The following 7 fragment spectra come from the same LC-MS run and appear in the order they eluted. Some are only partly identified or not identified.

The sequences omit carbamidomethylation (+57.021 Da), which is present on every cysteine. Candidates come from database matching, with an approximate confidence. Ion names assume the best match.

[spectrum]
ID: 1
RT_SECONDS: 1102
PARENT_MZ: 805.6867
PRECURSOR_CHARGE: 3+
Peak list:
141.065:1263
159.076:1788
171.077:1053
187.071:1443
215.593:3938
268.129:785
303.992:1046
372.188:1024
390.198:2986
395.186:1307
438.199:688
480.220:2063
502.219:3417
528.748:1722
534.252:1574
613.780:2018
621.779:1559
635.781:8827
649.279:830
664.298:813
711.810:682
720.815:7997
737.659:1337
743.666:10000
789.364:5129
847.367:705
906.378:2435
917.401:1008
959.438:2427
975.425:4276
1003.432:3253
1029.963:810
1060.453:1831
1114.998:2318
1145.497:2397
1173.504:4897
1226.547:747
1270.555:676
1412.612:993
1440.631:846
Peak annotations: 1003.432 = y11; 502.219 = y11 2+; 1060.453 = y12; 1173.504 = y13; 1270.555 = y14; 635.781 = y14 2+; 664.298 = y15 2+; 1440.631 = y16; 720.815 = y16 2+; 917.401 = y21 2+; 1029.963 = y23 2+; 1114.998 = y25 2+; 743.666 = y25 3+; 187.071 = b2; 847.367 = b9; 975.425 = b11; 1145.497 = b13; 621.779 = b14 2+; 1412.612 = b16; 711.810 = y16-H2O 2+; 159.076 = a2; 171.077 = P(+15.99)G internal; 268.129 = P(+15.99)GP internal; 438.199 = P(+15.99)GPP(+15.99)G internal
Top candidate: GEP(+15.99)GPQGHAGAP(+15.99)GPP(+15.99)GP(+15.99)P(+15.99)GSDGSP(+15.99)GGK
Confidence: about even, 40%
Could also be: none in contention

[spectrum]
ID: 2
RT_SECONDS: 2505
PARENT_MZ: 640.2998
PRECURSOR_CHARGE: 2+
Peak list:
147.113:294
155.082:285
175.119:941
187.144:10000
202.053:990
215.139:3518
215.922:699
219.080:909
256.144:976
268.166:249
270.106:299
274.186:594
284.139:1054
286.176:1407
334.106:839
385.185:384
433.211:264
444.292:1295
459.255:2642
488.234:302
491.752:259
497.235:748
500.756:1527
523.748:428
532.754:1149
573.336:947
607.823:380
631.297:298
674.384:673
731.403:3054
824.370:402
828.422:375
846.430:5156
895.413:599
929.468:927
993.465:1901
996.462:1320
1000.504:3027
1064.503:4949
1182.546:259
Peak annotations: 147.113 = y1; 459.255 = y5; 824.370 = y8; 895.413 = y9; 996.462 = y10; 1182.546 = y11; 284.139 = b2; 385.185 = b3; 256.144 = a2; 631.297 = p-H2O 2+
Top candidate: PWTASYDPGSAK
Confidence: highly likely, 85%
Could also be: none in contention
Formula: C58H82N14O19; Theoretical neutral mass: 1278.5881 Da; Mass error: -2.4 ppm; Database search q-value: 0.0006; Source protein: Carbonic anhydrase 3 (CA3, Q3SZX4); Location: 46-57; Residues whose order the peaks leave open: S5-D7, P8-A11

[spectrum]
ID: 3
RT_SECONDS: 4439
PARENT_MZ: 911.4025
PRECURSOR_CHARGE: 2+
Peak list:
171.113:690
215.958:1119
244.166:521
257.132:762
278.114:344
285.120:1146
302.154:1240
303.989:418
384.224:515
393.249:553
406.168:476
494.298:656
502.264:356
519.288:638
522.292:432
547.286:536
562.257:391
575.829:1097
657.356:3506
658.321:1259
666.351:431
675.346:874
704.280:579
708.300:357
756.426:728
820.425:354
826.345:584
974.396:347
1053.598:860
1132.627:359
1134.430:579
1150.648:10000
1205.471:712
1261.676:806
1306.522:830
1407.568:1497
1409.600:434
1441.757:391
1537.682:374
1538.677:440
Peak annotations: 285.120 = y2; 708.300 = y5; 974.396 = y7; 1134.430 = y8; 1205.471 = y9; 1306.522 = y10; 1407.568 = y11; 704.280 = y11 2+; 826.345 = y13 2+; 171.113 = b2; 302.154 = b3; 1537.682 = b13; 1538.677 = b13 M+1
Top candidate: VAMITTACHEFFEHE
Confidence: almost certain, 99%
Could also be: none in contention
Formula: C80H116N20O25S2; Theoretical neutral mass: 1820.7862 Da; Mass error: +2.3 ppm; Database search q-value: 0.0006; Source protein: Protein S100-B (S100B, P02638); Location: 78-92; Specificity: one end was not made by the enzyme; Residues whose order the peaks leave open: V1-A2, H9-E10, F11-E13, H14-E15

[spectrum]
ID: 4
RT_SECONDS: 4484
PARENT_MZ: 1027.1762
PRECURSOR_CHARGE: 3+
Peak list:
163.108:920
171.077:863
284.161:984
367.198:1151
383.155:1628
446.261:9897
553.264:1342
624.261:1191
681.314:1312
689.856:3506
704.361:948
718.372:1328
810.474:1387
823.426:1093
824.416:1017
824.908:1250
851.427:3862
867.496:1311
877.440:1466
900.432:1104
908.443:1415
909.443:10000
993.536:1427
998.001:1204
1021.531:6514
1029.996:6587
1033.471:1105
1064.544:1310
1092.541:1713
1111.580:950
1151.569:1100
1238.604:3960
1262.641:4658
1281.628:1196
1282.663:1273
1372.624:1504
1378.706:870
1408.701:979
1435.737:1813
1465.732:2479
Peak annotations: 810.474 = y8; 867.496 = y9; 1111.580 = y11; 1378.706 = y14; 689.856 = y14 2+; 1435.737 = y15; 718.372 = y15 2+; 824.416 = y17 2+; 909.443 = y19 2+; 1029.996 = y22 2+; 284.161 = b3; 851.427 = b9; 908.443 = b10; 1021.531 = b11; 1262.641 = b14; 1151.569 = y12-NH3; 877.440 = y19-CH4SO 2+; 900.432 = y19-H2O 2+; 998.001 = y22-CH4SO 2+; 993.536 = a11; 171.077 = P(+15.99)G internal; 367.198 = P(+15.99)GPV internal; 383.155 = P(+15.99)GPD internal; 553.264 = P(+15.99)GPVGE internal
Top candidate: GIP(+15.99)GPVGEQGLP(+15.99)GAP(+15.99)GPDGPP(+15.99)GPM(+15.99)GPP(+15.99)GLP(+15.99)GLK
Confidence: less likely, 25%
Could also be: GIP(+15.99)GPVGEQGLP(+15.99)GAP(+15.99)GPDGPP(+15.99)GP(+15.99)MGPP(+15.99)GLP(+15.99)GLK, less likely, 10%
These differ only in where the modification sits.

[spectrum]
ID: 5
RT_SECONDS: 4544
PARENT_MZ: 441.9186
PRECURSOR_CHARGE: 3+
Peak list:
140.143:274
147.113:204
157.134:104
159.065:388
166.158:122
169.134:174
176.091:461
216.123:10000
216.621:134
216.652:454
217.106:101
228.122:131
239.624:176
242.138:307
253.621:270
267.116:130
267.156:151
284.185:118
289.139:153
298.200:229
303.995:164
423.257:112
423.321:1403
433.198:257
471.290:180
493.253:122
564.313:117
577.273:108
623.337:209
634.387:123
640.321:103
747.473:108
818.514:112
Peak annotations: 147.113 = y1; 634.387 = y6; 747.473 = y7; 818.514 = y8; 564.313 = y11 2+; 253.621 = b5 2+; 577.273 = b6; 289.139 = b6 2+; 169.134 = a2
Top candidate: PVDGHALAIFGVK
Confidence: more likely than not, 80%
Could also be: none in contention

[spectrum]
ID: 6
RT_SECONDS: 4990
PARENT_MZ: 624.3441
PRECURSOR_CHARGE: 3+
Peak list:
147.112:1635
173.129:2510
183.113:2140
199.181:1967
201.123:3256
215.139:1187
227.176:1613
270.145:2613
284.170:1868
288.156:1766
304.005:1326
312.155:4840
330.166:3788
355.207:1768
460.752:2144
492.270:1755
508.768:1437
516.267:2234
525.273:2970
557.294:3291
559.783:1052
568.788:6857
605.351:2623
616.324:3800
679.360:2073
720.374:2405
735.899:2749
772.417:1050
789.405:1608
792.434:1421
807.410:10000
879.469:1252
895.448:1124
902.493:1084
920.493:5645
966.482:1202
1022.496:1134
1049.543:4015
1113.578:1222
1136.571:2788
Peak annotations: 879.469 = y7; 508.768 = y8 2+; 1113.578 = y9; 557.294 = y9 2+; 735.899 = y12 2+; 792.434 = y13 2+; 288.156 = b3; 270.145 = b3-H2O
Top candidate: SSLIIIMPHHVEPLER
Confidence: highly likely, 90%
Could also be: none in contention
Formula: C84H139N23O23S; Theoretical neutral mass: 1870.0135 Da; Mass error: -1.6 ppm; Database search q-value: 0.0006; Source protein: Serpin H1 (SERPINH1, Q2KJH6); Location: 265-280; Specificity: one end was not made by the enzyme; Residues whose order the peaks leave open: S1-L3, I5-M7, H10-R16

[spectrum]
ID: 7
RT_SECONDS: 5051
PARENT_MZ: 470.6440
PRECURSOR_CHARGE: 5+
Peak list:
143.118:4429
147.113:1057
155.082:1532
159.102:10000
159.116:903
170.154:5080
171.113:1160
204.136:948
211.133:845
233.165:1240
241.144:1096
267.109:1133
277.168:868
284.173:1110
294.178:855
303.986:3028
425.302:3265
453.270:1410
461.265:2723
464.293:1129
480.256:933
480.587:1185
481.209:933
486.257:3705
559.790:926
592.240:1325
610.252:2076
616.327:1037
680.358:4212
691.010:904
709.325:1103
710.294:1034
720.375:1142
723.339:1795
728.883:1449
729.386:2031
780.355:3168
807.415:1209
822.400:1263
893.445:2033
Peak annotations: 147.113 = y1; 284.173 = y2; 720.375 = y6; 807.415 = y7; 559.790 = y10 2+; 680.358 = y13 2+; 728.883 = y14 2+; 486.257 = y14 3+; 171.113 = b2; 780.355 = b7; 893.445 = b8; 616.327 = b12 2+; 143.118 = a2; 481.209 = HLDD internal; 729.386 = y14 2+ M+1
Top candidate: AVEHLDDLPGALSE(-18.01)LSDLHAHK
Confidence: less likely, 20%
Could also be: AVEHLDDLPGALS(-18.01)ELSDLHAHK, less likely, 20%
These differ only in where the modification sits.

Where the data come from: Sample origin: Bos taurus. The sample: material: testes parenchyma. Digestion enzyme: trypsin. These are HCD spectra acquired on Q Exactive.